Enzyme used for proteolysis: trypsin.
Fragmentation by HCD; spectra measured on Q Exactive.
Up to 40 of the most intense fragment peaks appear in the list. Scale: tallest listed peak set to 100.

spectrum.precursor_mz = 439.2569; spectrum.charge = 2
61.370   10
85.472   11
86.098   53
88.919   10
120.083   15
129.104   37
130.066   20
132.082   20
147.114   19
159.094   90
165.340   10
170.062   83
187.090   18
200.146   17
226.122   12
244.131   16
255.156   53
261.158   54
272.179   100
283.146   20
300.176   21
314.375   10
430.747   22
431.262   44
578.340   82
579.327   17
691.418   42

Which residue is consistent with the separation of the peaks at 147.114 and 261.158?
Measured gap 114.044 versus residue mass 114.043: a match to asparagine (N).

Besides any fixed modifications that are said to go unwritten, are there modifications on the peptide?
No, none to report.

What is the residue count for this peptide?
Number of residues: 7.

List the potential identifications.
WLFGINK
Confidence: 99%

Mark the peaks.
mz,ion
86.098,immonium L/I
120.083,immonium F
129.104,y1-H2O
147.114,y1
159.094,immonium W
244.131,y2-NH3
261.158,y2
272.179,a2
300.176,b2
430.747,prec-NH3²⁺
431.262,y4
578.340,y5
691.418,y6

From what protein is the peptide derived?
ATPase family AAA domain-containing protein 3A (ATAD3A, Q9NVI7), residues 3 to 9.